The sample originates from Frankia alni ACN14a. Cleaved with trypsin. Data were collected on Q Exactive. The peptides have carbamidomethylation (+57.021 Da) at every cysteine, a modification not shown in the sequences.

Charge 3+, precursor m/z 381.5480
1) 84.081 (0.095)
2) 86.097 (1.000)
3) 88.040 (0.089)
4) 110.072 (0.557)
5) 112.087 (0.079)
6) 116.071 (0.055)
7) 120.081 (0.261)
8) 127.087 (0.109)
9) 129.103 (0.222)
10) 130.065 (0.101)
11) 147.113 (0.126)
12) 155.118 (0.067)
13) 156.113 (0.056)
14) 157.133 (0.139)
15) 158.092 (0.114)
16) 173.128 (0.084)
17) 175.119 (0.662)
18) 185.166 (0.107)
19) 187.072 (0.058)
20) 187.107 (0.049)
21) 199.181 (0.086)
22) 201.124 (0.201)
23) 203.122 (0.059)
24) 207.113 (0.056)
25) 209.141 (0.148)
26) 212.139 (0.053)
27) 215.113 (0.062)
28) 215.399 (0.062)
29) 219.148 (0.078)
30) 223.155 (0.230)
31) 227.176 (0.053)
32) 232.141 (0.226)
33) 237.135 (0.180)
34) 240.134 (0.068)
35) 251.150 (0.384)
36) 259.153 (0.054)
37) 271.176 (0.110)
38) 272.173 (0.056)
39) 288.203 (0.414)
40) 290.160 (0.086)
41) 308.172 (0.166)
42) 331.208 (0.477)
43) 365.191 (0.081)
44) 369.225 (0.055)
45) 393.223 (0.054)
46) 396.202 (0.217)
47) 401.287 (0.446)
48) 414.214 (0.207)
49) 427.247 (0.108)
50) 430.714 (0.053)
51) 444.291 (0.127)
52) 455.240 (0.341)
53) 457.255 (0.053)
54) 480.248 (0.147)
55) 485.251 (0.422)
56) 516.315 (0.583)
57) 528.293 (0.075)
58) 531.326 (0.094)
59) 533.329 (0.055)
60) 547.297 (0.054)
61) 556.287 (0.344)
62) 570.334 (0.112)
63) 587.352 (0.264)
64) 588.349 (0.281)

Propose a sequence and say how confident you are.
HLYAAADILR (confidence 0.99)

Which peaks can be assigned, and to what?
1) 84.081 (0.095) none
2) 86.097 (1.000) imm L/I
3) 88.040 (0.089) imm D
4) 110.072 (0.557) imm H
5) 112.087 (0.079) imm R-NH3
6) 116.071 (0.055) none
7) 120.081 (0.261) none
8) 127.087 (0.109) none
9) 129.103 (0.222) none
10) 130.065 (0.101) none
11) 147.113 (0.126) none
12) 155.118 (0.067) none
13) 156.113 (0.056) none
14) 157.133 (0.139) none
15) 158.092 (0.114) y1-NH3+
16) 173.128 (0.084) none
17) 175.119 (0.662) y1+
18) 185.166 (0.107) none
19) 187.072 (0.058) int. AD
20) 187.107 (0.049) none
21) 199.181 (0.086) int. IL-CO
22) 201.124 (0.201) none
23) 203.122 (0.059) none
24) 207.113 (0.056) none
25) 209.141 (0.148) none
26) 212.139 (0.053) none
27) 215.113 (0.062) none
28) 215.399 (0.062) none
29) 219.148 (0.078) none
30) 223.155 (0.230) a2+
31) 227.176 (0.053) int. IL
32) 232.141 (0.226) none
33) 237.135 (0.180) none
34) 240.134 (0.068) none
35) 251.150 (0.384) b2+
36) 259.153 (0.054) none
37) 271.176 (0.110) y2-NH3+
38) 272.173 (0.056) none
39) 288.203 (0.414) y2+
40) 290.160 (0.086) none
41) 308.172 (0.166) none
42) 331.208 (0.477) none
43) 365.191 (0.081) none
44) 369.225 (0.055) none
45) 393.223 (0.054) none
46) 396.202 (0.217) b3-H2O+
47) 401.287 (0.446) y3+
48) 414.214 (0.207) b3+
49) 427.247 (0.108) none
50) 430.714 (0.053) none
51) 444.291 (0.127) none
52) 455.240 (0.341) none
53) 457.255 (0.053) a4+
54) 480.248 (0.147) none
55) 485.251 (0.422) b4+
56) 516.315 (0.583) y4+
57) 528.293 (0.075) a5+
58) 531.326 (0.094) none
59) 533.329 (0.055) none
60) 547.297 (0.054) none
61) 556.287 (0.344) b5+
62) 570.334 (0.112) none
63) 587.352 (0.264) y5+
64) 588.349 (0.281) none